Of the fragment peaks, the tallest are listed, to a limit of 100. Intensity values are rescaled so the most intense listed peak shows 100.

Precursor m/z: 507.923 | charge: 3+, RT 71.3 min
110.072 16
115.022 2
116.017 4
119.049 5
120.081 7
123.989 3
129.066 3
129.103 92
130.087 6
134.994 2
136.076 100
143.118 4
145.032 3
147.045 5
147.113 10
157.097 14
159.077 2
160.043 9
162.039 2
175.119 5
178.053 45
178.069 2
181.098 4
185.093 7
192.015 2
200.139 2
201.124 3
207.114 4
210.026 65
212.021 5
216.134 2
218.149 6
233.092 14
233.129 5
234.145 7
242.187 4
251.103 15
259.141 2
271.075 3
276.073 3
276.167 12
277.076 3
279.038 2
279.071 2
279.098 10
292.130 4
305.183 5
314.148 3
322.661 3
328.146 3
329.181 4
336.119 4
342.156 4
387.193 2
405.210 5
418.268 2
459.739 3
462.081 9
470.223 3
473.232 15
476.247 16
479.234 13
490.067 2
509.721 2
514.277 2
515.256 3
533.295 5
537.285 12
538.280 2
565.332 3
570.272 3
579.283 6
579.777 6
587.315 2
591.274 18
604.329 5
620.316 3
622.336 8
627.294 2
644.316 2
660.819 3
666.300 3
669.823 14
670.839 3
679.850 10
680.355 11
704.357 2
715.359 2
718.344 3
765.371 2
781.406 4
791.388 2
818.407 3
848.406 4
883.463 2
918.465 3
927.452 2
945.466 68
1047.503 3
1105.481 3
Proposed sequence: YDGLKPGSLDAETR [0.99]
PTMs: none
Theoretical neutral mass: 1520.7471 Da
Intensity explained: 39%
Bonds covered: 13 of 13
Precursor neutral mass: 1520.747 Da
Order not fixed by the main ion series: none
Fragment ions: imm Y = 136.08, y9 = 945.47, y5 = 591.27, y4 = 476.25, a2 = 251.10, y9(2+) = 473.23, y2 = 276.17, y10(2+) = 537.29, y13(2+) iso1 = 680.36, y13(2+) = 679.85, b2 = 279.10, y12(2+) = 622.34, y1 = 175.12, y3 = 405.21, y8 = 848.41, b3 = 336.12, b8 = 818.41, int. PGSLD = 470.22, y13-H2O(2+) = 670.84, y9-H2O = 927.45, y6 = 704.36, y2-NH3 = 259.14, y7 = 791.39

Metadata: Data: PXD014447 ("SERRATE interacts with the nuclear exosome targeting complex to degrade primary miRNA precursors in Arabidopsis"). In terms of species, the sample is from Arabidopsis thaliana. Peptides were generated by digestion with trypsin. The mass spectrometer used for acquisition was Q Exactive.